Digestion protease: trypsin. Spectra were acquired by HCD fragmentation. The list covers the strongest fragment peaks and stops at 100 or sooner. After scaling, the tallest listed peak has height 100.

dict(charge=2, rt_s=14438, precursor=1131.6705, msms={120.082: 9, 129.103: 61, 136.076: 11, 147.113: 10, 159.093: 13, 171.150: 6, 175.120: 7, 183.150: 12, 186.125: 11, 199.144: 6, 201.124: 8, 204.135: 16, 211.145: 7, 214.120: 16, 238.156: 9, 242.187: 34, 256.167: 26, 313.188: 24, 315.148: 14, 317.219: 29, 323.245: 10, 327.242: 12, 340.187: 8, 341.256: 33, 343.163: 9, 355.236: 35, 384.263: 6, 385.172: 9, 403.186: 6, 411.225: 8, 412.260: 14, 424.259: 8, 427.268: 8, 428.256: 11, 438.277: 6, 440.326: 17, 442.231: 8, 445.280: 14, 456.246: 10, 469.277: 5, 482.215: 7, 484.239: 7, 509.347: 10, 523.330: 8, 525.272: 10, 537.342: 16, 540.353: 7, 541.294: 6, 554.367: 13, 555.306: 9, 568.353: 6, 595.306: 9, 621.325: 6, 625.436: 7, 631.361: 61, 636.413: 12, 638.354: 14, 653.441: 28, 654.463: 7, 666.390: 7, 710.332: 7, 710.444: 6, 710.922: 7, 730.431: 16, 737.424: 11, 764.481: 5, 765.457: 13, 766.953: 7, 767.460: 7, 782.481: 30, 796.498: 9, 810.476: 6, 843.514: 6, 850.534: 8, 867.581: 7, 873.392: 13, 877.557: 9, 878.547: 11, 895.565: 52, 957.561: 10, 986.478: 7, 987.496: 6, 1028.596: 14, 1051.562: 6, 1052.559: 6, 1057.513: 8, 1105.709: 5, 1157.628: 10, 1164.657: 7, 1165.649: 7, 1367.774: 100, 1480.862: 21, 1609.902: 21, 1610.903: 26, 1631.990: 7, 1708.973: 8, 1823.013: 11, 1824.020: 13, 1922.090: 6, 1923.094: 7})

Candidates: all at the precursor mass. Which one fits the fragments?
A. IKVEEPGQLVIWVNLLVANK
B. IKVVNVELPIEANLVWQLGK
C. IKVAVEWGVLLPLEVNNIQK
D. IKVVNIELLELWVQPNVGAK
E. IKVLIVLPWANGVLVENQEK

B; IKVVNVELPIEANLVWQLGK.

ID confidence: 0.99
Explained peaks:
129.103 y1-H2O
147.113 y1
159.093 imm W
171.150 internal VV-CO
183.150 internal LP-CO
186.125 y2-H2O
199.144 internal VV
204.135 y2
211.145 internal LP
214.120 internal VN
242.187 b2
313.188 internal VVN
315.148 internal WQ
317.219 y3
323.245 b3-H2O
327.242 internal KVV
340.187 internal ELP
341.256 b3
343.163 internal NVE
411.225 internal PIEA
412.260 internal VVNV
427.268 y4-H2O
428.256 y4-NH3
440.326 b4
442.231 internal VNVE
445.280 y4
456.246 internal NVEL
525.272 internal PIEAN
537.342 b5-NH3
554.367 b5
631.361 y5
636.413 b6-NH3
638.354 internal PIEANL
653.441 b6
730.431 y6
765.457 b7-NH3
766.953 b14(2+)
767.460 b14(2+) iso1
782.481 b7
843.514 y7
877.557 b8-H2O
878.547 b8-NH3
895.565 b8
957.561 y8
1028.596 y9
1105.709 b10
1157.628 y10
1367.774 y12
1480.862 y13
1609.902 y14
1610.903 y14 iso1
1631.990 b15
1708.973 y15
1823.013 y16
1824.020 y16 iso1
1922.090 y17
1923.094 y17 iso1